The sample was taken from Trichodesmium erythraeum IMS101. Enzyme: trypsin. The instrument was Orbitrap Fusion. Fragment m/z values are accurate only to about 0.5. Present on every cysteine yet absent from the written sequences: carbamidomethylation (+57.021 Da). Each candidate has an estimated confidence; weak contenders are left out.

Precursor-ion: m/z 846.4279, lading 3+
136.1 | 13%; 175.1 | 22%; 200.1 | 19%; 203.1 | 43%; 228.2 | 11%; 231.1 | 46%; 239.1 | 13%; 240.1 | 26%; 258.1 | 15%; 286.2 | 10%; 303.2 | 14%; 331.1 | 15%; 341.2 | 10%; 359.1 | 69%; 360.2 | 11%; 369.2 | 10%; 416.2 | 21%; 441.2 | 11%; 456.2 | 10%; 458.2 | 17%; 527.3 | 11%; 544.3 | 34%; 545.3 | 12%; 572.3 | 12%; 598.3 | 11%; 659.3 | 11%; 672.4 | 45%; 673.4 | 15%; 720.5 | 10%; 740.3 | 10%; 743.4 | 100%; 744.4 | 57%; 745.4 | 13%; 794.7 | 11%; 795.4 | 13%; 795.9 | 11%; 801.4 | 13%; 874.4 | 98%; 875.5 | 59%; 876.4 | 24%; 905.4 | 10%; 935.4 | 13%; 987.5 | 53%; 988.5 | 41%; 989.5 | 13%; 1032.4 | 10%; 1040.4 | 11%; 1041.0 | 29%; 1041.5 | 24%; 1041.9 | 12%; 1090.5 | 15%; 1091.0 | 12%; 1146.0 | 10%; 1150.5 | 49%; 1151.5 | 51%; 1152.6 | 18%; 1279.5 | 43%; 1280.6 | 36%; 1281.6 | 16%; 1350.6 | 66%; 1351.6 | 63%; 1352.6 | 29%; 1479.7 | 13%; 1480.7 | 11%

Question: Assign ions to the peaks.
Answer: 136.1 is immonium Y; 175.1 is y1+; 203.1 is a2+; 231.1 is b2+; 286.2 is y2-NH3+; 303.2 is y2+; 331.1 is a3+; 341.2 is b3-H2O+; 359.1 is b3+; 360.2 is b3+ M+1; 416.2 is y3+; 441.2 is b4-NH3+; 458.2 is b4+; 527.3 is b5-H2O+ or y4-NH3+; 544.3 is y4+; 598.3 is b6-H2O+; 672.4 is y5+; 673.4 is y5+ M+1; 740.3 is y12++; 743.4 is y6+; 744.4 is y6+ M+1; 874.4 is y7+; 875.5 is y7+ M+1; 905.4 is y15++; 987.5 is y8+; 988.5 is y8+ M+1; 1041.0 is y18++; 1041.5 is b10-H2O+; 1090.5 is y19++; 1150.5 is y9+; 1279.5 is y10+; 1280.6 is y10+ M+1; 1350.6 is y11+; 1351.6 is y11+ M+1

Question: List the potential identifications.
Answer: TEQVSALSDQKAEYLMAQQLQR
Confidence: firm

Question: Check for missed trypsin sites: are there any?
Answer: Count: 1. Location: after K11.

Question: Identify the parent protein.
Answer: OpcA protein (Tery_0685, Q118F2), residues 398 to 419.

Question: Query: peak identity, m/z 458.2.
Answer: The signal at m/z 458.2 corresponds to b4+, namely the first 4 residues (TEQV), charge 1+.